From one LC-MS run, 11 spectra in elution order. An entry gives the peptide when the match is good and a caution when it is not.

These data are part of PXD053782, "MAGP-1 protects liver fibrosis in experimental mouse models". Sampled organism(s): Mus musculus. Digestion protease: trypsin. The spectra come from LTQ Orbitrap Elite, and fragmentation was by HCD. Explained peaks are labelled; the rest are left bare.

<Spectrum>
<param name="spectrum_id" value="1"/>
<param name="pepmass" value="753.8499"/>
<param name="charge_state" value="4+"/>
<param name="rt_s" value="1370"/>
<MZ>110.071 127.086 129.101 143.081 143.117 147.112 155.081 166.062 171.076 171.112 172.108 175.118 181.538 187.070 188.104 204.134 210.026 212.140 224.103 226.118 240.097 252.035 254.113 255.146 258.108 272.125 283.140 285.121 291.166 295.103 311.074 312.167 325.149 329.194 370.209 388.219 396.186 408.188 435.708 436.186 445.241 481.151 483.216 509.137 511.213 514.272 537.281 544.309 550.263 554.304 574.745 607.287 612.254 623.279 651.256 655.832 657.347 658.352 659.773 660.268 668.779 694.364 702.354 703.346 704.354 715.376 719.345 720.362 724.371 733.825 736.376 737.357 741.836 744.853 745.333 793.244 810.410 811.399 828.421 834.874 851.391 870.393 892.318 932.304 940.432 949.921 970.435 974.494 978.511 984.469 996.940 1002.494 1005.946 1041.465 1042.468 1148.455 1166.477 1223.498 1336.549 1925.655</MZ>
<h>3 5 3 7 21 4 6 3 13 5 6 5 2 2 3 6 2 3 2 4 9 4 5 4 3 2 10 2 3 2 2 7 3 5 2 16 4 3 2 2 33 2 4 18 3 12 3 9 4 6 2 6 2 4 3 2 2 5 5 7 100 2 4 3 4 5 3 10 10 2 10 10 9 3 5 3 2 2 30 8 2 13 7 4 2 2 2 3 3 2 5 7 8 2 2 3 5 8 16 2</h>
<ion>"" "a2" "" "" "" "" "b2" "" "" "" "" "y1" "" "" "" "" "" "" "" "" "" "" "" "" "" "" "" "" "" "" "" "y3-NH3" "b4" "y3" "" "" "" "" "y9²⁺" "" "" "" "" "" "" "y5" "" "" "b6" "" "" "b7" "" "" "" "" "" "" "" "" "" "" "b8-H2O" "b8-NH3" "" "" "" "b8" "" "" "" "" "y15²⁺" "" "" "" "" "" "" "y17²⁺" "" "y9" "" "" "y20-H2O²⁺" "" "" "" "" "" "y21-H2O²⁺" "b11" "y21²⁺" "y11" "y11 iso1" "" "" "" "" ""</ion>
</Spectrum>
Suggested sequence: GPP[+15.9949]GPQGLPGQP[+15.9949]GTAGEP[+15.9949]GRDGNPGSDGQPGR
Probability correct: 35%
Also possible: something unlisted - 65%

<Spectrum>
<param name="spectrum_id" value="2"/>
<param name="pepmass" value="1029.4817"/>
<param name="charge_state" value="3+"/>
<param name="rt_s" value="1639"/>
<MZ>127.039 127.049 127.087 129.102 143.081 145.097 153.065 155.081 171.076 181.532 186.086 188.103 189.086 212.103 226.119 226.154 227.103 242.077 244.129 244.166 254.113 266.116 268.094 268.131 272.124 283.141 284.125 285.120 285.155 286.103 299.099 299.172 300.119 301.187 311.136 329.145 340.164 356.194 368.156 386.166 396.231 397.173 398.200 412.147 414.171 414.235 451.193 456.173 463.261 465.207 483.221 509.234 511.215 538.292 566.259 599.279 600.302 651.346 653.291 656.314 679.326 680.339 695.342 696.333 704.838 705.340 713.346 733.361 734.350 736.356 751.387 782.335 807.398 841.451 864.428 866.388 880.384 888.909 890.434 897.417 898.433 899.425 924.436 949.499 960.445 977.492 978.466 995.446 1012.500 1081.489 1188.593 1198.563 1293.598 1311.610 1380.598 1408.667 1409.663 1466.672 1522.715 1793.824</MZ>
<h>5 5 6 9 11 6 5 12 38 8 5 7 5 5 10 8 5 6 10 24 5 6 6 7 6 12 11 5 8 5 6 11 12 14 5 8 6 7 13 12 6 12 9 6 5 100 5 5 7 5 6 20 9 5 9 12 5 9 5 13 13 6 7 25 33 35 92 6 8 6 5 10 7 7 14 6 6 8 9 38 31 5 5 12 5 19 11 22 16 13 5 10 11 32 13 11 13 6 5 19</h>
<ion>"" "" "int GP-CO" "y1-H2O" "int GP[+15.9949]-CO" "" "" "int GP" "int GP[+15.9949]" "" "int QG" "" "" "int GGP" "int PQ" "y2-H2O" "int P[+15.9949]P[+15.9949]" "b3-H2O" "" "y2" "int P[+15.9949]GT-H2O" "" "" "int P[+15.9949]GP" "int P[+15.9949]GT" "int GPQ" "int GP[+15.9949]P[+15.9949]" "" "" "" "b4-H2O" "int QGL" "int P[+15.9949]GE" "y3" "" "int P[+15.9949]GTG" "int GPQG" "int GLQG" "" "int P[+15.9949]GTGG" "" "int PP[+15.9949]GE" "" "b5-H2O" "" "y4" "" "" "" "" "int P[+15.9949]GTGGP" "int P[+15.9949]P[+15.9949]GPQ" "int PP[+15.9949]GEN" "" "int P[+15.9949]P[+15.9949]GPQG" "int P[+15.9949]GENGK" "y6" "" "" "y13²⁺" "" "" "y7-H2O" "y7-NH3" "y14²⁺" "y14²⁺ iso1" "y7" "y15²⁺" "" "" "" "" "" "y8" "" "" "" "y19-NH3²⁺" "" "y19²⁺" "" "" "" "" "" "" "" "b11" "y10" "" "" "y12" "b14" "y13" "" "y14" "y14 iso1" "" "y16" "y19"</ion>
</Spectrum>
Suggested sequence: GDSGP[+15.9949]P[+15.9949]GPQGLQGIP[+15.9949]GTGGPP[+15.9949]GENGKP[+15.9949]GEP[+15.9949]GPK
Probability correct: 25%
Also possible: GDSGPP[+15.9949]GP[+15.9949]QGLQGIP[+15.9949]GTGGPP[+15.9949]GENGKP[+15.9949]GEP[+15.9949]GPK - 10%; something unlisted - 65%
The peaks do not settle the modification site.

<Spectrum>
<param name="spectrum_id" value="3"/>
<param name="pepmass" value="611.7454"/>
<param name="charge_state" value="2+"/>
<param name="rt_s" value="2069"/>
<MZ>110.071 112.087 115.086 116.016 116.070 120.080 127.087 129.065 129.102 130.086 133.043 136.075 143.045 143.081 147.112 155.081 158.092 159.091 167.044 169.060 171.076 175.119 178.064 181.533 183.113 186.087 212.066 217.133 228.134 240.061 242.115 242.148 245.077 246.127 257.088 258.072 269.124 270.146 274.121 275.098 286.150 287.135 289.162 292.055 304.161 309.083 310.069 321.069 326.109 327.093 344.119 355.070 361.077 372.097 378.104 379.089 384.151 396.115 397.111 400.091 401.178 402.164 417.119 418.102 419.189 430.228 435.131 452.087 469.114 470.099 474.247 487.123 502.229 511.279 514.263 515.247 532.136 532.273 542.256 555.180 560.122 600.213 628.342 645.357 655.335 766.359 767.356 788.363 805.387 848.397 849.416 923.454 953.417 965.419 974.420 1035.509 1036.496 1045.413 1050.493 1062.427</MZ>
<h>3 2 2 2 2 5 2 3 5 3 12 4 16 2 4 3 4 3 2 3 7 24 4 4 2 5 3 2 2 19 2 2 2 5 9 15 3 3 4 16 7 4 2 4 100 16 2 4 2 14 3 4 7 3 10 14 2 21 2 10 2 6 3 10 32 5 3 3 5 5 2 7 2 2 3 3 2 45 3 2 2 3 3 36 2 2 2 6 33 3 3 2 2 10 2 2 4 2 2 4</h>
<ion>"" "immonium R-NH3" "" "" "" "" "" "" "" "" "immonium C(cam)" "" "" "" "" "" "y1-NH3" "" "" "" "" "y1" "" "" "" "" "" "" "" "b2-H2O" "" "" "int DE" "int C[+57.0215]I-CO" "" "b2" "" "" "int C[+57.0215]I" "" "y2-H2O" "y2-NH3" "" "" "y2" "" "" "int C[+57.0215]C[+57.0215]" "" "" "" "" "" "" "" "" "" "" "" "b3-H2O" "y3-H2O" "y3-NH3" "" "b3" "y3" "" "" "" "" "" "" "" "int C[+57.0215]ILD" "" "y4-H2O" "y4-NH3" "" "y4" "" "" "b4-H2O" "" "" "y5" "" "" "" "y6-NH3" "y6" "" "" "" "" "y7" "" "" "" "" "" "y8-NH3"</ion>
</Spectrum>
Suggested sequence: [+27.9949]-DNC[+57.0215]C[+57.0215]ILDER
Probability correct: 90%
Calculated monoisotopic mass: 1221.4754 Da
Mass error: +0.7 ppm
Protein: Fibrinogen gamma chain (Fgg, Q8VCM7)

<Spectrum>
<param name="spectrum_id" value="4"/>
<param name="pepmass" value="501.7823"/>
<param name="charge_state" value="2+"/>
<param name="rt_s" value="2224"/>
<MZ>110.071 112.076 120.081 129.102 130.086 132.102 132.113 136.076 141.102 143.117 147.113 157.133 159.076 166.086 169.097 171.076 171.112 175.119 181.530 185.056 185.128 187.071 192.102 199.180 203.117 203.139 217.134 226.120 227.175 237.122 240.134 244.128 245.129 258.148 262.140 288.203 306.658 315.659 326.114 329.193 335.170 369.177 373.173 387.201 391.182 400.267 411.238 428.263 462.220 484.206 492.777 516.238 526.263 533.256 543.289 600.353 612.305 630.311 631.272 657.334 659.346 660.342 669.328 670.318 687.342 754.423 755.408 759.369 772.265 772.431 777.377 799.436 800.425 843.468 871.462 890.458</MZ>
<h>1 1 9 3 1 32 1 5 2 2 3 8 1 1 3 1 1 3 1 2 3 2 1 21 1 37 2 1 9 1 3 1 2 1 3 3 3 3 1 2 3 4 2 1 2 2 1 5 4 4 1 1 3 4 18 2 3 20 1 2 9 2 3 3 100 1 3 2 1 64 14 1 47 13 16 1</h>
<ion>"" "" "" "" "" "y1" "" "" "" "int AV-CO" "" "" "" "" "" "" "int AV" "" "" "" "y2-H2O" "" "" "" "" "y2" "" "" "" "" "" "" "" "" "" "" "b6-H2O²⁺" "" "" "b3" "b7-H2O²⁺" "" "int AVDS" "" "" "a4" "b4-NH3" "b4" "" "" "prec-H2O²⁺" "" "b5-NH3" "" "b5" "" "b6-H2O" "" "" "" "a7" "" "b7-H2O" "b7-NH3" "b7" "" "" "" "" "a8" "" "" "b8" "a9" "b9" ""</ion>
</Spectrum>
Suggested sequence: RTAVDSGIAL
Probability correct: 99%
Calculated monoisotopic mass: 1001.5506 Da
Mass error: -0.5 ppm
Protein: Carbamoyl-phosphate synthase [ammonia], mitochondrial (Cps1, Q8C196)
Cleavage: one end was not made by the enzyme

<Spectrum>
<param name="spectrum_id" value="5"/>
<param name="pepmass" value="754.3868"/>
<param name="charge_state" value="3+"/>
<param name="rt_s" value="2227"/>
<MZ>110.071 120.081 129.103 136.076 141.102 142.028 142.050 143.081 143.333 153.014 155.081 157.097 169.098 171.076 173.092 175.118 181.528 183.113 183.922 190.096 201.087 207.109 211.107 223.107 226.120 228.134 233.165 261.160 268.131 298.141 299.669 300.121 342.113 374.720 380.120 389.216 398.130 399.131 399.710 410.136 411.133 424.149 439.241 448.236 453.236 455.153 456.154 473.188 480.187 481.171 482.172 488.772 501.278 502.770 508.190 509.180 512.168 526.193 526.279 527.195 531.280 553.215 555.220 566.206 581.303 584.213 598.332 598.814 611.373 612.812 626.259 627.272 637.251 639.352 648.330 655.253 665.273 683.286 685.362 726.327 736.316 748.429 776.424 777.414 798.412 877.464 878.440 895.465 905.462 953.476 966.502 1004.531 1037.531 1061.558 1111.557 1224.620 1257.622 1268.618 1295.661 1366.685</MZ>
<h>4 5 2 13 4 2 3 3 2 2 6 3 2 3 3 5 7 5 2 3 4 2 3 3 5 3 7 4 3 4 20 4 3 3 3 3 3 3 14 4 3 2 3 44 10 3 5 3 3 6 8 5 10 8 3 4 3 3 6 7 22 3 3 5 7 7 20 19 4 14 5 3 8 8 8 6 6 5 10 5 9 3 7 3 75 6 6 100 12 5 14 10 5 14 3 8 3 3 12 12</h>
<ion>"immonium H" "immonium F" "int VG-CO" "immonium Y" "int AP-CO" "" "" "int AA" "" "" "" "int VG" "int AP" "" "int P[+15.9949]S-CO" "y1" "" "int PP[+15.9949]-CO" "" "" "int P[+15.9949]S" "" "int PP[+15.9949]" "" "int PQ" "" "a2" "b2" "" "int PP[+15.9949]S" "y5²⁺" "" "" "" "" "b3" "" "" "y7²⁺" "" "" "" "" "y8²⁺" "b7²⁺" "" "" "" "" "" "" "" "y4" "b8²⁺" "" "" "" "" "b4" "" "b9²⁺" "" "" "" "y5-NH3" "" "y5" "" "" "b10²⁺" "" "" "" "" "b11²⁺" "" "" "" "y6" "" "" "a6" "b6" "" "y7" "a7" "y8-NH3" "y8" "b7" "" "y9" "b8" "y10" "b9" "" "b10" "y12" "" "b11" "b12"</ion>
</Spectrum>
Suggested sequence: LFQHLHEVGYAAPP[+15.9949]SPPQTR
Probability correct: 90%
Calculated monoisotopic mass: 2260.1389 Da
Mass error: -0.1 ppm
Protein: Extracellular matrix protein 1 (Ecm1, Q61508)

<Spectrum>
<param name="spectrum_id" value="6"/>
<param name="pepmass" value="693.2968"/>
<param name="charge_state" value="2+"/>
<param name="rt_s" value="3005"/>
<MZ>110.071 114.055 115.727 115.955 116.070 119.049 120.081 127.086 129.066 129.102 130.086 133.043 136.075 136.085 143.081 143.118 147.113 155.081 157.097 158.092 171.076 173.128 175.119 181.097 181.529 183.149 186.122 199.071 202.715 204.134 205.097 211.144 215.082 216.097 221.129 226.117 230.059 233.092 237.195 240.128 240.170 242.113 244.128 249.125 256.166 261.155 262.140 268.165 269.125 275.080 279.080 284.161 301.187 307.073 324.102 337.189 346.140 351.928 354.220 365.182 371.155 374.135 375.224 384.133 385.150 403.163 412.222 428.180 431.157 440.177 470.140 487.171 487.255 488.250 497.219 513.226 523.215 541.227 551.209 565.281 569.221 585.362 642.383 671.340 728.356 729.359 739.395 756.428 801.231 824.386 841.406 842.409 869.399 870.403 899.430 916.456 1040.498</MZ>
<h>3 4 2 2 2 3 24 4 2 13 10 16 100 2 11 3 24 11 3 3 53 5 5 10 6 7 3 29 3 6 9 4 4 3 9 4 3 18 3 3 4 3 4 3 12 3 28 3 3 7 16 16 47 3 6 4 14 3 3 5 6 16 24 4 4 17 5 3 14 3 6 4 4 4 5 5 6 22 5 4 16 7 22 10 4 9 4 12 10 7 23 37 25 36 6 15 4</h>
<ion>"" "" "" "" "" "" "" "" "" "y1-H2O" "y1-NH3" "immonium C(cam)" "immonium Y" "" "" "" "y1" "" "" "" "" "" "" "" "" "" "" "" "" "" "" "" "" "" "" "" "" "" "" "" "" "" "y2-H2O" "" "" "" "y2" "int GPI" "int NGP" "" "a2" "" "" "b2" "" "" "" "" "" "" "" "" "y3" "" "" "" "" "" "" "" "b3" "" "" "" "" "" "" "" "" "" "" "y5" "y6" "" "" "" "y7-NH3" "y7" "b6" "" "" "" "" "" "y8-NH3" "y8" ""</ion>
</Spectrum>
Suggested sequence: C[+39.9949]YYC[+57.0215]NGPILDK
Probability correct: 75%
Also possible: something unlisted - 25%

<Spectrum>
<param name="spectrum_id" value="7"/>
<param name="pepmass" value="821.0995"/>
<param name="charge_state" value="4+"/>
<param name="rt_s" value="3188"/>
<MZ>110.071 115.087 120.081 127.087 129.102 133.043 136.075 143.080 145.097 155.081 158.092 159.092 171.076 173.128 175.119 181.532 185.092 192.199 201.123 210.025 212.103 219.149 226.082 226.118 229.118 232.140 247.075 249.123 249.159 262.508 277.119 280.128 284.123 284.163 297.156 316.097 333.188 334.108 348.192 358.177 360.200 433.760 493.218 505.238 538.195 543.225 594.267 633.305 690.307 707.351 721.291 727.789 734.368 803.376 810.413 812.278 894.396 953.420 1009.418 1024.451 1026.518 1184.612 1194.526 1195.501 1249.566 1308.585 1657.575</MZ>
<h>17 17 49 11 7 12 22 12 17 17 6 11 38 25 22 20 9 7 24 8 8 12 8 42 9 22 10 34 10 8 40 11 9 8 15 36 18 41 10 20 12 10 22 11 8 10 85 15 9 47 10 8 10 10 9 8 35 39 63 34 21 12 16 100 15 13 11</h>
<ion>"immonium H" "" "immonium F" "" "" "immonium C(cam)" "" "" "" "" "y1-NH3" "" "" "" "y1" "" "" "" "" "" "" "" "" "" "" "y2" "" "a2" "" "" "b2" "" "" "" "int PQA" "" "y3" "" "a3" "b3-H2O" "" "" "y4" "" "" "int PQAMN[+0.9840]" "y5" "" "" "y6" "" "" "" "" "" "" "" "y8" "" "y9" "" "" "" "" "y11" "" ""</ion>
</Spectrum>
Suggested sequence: EFVENSEC[+57.0215]IQC[+57.0215]HPEC[+57.0215]LPQAMN[+0.9840]ITC[+57.0215]TGR
Probability correct: 90%
Calculated monoisotopic mass: 3280.3716 Da
Mass error: -0.8 ppm
Protein: Epidermal growth factor receptor (Egfr, Q01279)

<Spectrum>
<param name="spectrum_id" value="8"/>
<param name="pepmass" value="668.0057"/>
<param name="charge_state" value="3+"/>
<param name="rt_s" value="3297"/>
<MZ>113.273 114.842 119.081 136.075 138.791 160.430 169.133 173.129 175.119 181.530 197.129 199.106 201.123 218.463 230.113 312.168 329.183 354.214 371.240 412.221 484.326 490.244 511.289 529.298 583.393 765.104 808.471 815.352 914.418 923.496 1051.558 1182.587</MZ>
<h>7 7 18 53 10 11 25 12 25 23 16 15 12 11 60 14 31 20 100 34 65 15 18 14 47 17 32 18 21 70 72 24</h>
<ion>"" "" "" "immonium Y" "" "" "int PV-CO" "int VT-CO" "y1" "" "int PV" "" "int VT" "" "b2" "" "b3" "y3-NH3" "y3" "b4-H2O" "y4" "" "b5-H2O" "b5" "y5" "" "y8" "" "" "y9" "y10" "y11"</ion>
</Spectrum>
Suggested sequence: TQVTVQYMQDN[-17.0265]GAVIPVR
Probability correct: 70%
Also possible: something unlisted - 30%

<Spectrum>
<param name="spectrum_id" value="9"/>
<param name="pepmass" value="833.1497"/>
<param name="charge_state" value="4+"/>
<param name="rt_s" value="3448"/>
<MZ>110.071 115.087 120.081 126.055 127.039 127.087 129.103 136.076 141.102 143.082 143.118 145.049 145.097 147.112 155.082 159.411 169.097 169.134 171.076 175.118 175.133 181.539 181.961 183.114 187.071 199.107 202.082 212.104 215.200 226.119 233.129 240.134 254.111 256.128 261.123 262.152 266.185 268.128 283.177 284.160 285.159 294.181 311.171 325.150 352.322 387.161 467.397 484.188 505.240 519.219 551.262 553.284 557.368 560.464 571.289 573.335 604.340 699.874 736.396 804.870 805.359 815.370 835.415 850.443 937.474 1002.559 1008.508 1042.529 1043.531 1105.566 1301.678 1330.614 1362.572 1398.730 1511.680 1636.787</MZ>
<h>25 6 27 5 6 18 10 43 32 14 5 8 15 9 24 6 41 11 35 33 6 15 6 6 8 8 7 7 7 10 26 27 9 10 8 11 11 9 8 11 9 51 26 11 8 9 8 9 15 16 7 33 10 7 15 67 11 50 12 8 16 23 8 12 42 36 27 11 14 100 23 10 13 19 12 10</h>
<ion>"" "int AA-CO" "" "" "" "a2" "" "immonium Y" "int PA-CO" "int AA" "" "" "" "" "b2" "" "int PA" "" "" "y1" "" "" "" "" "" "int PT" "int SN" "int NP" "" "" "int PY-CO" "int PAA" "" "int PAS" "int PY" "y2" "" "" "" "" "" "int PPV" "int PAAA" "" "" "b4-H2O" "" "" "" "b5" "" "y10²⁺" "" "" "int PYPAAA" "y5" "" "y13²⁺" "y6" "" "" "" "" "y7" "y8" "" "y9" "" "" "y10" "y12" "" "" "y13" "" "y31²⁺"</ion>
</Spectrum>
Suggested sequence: GPYSNPYSTSYSGPYPAAAPPVPASNYPTISR
Probability correct: 90%
Calculated monoisotopic mass: 3328.5677 Da
Mass error: +0.6 ppm
Protein: Fibulin-5 (Fbln5, Q9WVH9)

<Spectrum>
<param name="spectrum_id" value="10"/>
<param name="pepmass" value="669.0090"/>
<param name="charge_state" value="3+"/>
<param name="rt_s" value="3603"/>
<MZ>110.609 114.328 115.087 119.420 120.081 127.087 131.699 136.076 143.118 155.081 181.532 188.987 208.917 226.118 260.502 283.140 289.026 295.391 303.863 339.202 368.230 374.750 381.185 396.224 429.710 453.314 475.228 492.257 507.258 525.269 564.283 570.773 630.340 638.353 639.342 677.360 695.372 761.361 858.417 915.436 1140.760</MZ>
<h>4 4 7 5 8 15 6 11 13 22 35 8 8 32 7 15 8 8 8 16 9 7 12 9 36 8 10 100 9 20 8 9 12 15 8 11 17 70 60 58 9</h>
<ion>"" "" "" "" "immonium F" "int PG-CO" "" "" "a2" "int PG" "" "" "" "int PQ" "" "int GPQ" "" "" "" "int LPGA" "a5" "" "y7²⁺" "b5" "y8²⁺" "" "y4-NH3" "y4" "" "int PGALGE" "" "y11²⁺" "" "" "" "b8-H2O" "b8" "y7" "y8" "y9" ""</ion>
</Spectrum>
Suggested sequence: GLPGALGEIGPQGPPGDP[+15.9949]GFR
Probability correct: 35%
Also possible: something unlisted - 65%

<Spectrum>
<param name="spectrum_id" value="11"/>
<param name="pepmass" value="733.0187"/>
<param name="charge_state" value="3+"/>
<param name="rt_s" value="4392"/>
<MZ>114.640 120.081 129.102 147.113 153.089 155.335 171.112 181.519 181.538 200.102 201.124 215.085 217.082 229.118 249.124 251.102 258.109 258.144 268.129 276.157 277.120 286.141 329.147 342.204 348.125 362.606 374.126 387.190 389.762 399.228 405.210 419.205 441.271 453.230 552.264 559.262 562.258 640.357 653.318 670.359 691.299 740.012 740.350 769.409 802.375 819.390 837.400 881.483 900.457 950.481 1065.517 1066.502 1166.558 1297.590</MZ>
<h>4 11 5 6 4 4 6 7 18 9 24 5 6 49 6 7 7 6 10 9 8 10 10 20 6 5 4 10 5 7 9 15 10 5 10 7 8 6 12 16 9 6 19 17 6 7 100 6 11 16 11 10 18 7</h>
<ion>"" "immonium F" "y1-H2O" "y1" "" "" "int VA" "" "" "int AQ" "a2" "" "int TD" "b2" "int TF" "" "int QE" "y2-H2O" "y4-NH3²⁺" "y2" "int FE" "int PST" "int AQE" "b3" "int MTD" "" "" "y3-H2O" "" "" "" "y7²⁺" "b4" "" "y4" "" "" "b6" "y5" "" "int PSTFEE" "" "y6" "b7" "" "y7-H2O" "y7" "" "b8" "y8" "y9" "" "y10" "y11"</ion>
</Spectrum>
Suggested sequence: VEIVAQEMMTDLPSTFEEK
Probability correct: 99%
Calculated monoisotopic mass: 2196.0330 Da
Mass error: +0.6 ppm
Protein: Sterol carrier protein 2 (Scp2, P32020)
Cleavage: one end was not made by the enzyme